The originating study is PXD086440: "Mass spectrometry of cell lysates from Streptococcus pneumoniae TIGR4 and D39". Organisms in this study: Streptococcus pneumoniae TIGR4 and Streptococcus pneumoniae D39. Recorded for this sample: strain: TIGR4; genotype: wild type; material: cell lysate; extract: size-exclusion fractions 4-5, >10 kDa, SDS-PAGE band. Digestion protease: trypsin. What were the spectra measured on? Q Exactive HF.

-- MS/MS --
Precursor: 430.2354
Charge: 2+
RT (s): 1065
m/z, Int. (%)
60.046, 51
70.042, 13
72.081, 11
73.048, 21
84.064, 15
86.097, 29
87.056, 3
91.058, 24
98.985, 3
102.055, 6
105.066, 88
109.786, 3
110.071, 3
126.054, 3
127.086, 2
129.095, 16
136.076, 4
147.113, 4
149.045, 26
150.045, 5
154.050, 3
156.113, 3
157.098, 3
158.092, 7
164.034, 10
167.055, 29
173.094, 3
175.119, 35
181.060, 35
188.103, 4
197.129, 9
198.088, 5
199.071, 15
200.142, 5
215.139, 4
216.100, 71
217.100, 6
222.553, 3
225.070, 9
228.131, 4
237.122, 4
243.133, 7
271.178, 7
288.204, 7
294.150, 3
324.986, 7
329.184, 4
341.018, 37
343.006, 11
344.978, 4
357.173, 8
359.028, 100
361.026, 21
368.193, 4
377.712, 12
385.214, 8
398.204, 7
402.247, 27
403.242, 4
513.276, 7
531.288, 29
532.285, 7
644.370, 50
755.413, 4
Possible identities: {"SQLENLR": "99%"}
Calculated monoisotopic mass: 858.4559 Da | Mass error: +0.4 ppm | Backbone bonds with an ion: 5 of 6 | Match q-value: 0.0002 | Source protein: Glutamate--tRNA ligase (gltX, Q04IA3) | Protein positions: 58-64 | Organism: Streptococcus pneumoniae
Fragment annotation: 175.119 -> y1 | 288.204 -> y2 | 402.247 -> y3 | 531.288 -> y4 | 644.370 -> y5 | 216.100 -> b2 | 329.184 -> b3 | 158.092 -> y1-NH3 | 271.178 -> y2-NH3 | 385.214 -> y3-NH3 | 513.276 -> y4-H2O | 755.413 -> y6-NH3 | 377.712 -> y6-H2O 2+ | 198.088 -> b2-H2O | 199.071 -> b2-NH3 | 188.103 -> a2 | 60.046 -> imm(S) | 86.097 -> imm(L/I) | 87.056 -> imm(N) | 102.055 -> imm(E)